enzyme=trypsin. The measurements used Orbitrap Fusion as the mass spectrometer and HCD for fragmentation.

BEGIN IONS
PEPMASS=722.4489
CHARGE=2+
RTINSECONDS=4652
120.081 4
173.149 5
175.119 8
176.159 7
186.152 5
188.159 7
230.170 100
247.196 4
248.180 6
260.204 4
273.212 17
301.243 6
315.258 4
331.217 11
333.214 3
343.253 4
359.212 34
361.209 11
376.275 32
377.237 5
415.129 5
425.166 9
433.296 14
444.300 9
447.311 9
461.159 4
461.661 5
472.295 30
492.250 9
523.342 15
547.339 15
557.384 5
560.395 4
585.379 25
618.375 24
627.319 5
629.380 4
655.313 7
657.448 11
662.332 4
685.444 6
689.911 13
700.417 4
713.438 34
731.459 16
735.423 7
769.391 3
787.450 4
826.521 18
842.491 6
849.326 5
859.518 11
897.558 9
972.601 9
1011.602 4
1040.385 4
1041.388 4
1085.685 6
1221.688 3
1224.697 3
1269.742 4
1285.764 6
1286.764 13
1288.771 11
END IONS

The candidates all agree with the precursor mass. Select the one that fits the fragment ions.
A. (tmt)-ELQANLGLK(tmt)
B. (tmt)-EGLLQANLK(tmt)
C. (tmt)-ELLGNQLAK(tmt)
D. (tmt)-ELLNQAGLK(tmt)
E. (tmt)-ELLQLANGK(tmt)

E, (tmt)-ELLQLANGK(tmt).

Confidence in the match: near certain, 99%
Marked peaks:
mz,ion
230.17,tag ion
331.22,a1
359.21,b1
376.28,y1
433.30,y2
444.30,a2
472.30,b2
547.34,y3
557.38,a3
585.38,b3
618.38,y4
685.44,a4
713.44,b4
731.46,y5
826.52,b5
842.49,y6-17
859.52,y6
897.56,b6
972.60,y7
1011.60,b7
1085.69,y8